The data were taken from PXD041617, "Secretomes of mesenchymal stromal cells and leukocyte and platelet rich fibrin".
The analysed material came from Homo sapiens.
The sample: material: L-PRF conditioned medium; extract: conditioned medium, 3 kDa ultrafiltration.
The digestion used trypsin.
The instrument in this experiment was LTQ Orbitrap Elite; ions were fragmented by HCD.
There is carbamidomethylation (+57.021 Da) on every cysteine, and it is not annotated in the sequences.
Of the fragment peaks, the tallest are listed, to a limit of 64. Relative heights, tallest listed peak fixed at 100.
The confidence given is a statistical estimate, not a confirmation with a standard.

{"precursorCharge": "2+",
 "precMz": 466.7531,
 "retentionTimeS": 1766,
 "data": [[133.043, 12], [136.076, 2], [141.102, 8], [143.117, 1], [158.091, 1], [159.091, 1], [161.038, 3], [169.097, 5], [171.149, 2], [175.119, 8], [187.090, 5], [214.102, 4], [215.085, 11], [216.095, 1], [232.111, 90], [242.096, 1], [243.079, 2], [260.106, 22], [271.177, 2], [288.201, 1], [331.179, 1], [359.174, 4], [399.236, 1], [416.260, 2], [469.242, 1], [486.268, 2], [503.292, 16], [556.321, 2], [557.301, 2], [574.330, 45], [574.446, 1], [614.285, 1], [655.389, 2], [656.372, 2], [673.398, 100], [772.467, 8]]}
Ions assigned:
y1 +R 175.119
y2 +L 288.201
y3 +Q 416.260
y4 +S 503.292
y5 +A 574.330
y6 +V 673.398
y7 +V 772.467
b2 +CV 260.106
b3 +V 359.174
y1-NH3 158.091
y2-NH3 271.177
y3-NH3 399.236
y4-NH3 486.268
y5-H2O 556.321
y5-NH3 557.301
y6-H2O 655.389
y6-NH3 656.372
b2-H2O 242.096
a1 133.043
a2 232.111
a3 331.179
What it could be:
* CVVASQLR | 99%
Modified residues: only the fixed ones
Molecular formula: C38H69N13O12S
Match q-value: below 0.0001
Organism: Homo sapiens
Order not fixed by the main ion series: none